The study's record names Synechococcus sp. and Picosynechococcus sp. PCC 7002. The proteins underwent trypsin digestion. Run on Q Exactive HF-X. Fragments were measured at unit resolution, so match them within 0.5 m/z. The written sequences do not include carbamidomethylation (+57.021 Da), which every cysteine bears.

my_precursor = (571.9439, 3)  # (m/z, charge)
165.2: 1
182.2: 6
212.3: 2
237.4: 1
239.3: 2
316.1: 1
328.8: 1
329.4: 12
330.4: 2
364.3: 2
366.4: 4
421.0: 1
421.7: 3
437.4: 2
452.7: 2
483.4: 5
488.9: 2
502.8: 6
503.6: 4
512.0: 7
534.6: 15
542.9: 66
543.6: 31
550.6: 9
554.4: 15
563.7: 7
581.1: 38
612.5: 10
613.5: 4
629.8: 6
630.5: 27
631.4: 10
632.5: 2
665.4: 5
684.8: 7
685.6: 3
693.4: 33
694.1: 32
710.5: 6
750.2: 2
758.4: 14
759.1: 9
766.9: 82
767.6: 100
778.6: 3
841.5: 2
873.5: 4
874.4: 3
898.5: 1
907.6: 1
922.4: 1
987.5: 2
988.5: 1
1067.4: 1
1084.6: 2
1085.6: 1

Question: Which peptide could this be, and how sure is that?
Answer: HTPFFPNYRPQFY 99%

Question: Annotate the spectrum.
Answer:
- 182.2: y1
- 329.4: y2
- 554.4: y4
- 710.5: y5
- 873.5: y6
- 542.9: y8 2+
- 483.4: b4
- 630.5: b5
- 841.5: b7
- 502.8: b8 2+
- 581.1: b9 2+
- 693.4: b11 2+
- 766.9: b12 2+
- 534.6: y8-NH3 2+
- 612.5: b5-H2O
- 758.4: b12-H2O 2+ or b12-NH3 2+
- 613.5: b5-H2O isotope
- 631.4: b5 isotope
- 874.4: y6 isotope

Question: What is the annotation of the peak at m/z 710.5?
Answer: The signal at m/z 710.5 is annotated y5: the last 5 residues (RPQFY), charge 1+.

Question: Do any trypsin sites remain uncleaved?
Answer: Missed cleavages: none.

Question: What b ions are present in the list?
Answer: b4, b5, b7, b8, b9, b11 and b12.

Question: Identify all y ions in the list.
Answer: y1, y2, y4, y5, y6 and y8.